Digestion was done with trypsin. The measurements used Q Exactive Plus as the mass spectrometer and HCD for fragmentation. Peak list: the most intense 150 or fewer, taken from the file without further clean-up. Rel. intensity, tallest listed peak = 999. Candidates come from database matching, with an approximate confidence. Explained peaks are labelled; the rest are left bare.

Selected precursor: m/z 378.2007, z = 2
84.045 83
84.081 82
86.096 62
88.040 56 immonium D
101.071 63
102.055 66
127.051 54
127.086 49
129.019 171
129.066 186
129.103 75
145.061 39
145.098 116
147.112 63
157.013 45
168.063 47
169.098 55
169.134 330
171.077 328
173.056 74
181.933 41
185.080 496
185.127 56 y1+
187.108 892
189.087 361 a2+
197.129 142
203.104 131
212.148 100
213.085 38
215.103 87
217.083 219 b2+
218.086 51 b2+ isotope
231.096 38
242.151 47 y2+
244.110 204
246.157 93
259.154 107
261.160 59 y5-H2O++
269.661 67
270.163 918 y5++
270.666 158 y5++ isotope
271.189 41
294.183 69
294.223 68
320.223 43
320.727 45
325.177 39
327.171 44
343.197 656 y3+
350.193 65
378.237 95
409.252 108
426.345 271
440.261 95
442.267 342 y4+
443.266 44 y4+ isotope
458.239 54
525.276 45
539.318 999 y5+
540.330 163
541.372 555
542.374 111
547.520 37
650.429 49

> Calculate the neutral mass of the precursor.
The neutral mass is 754.387 Da, from (m/z − 1.00728) × 2.

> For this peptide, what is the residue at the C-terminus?
That is arginine (R).

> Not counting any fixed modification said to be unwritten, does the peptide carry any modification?
Yes, it bears a heavy SILAC label on R7.

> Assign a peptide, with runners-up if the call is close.
1. TDPVTGR[Label:13C(6)15N(4)] (prob. 0.99)